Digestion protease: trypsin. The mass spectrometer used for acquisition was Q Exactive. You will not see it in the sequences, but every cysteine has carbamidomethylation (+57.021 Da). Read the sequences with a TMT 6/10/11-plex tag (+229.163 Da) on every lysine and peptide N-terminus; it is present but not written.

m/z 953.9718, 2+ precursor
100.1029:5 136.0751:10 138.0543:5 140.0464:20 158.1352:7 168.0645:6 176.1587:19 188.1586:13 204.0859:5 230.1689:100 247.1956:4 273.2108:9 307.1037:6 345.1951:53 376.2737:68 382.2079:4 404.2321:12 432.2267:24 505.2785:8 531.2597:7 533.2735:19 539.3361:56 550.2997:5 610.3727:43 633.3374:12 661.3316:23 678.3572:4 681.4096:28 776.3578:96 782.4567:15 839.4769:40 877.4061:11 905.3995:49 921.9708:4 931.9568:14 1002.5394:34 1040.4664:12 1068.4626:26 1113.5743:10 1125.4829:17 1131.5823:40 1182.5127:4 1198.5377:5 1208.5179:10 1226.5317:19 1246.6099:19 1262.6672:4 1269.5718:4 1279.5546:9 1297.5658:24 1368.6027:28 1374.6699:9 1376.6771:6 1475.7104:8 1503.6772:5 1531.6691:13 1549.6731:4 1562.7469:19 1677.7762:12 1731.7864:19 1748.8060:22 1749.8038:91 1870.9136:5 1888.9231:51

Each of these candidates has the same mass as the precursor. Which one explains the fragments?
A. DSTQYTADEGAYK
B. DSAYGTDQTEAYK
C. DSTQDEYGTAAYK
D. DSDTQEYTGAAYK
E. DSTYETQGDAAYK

Answer: C
Ion types: b and y; matched: 14 for A, 10 for B, 24 for C, 18 for D and 14 for E.

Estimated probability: 99%
Peaks accounted for: 230.1689 = intact tag, 776.3578 = b5, 376.2737 = y1, 539.3361 = y2, 345.1951 = b1, 905.3995 = b6, 610.3727 = y3, 839.4769 = y6, 1131.5823 = y8, 1002.5394 = y7, 681.4096 = y4, 1368.6027 = b11, 1068.4626 = b7, 1297.5658 = b10, 432.2267 = b2, 661.3316 = b4, 1226.5317 = b9, 1562.7469 = y12, 1246.6099 = y9, 533.2735 = b3, 1125.4829 = b8, 782.4567 = y5, 1531.6691 = b12, 1040.4664 = a7, 404.2321 = a2, 633.3374 = a4, 877.4061 = a6, 136.0751 = Imm-Y, 1208.5179 = b9-H2O, 1113.5743 = y8-H2O, 1279.5546 = b10-H2O, 1374.6699 = y10, 505.2785 = a3, 1475.7104 = y11, 1198.5377 = a9, 1503.6772 = a12, 1269.5718 = a10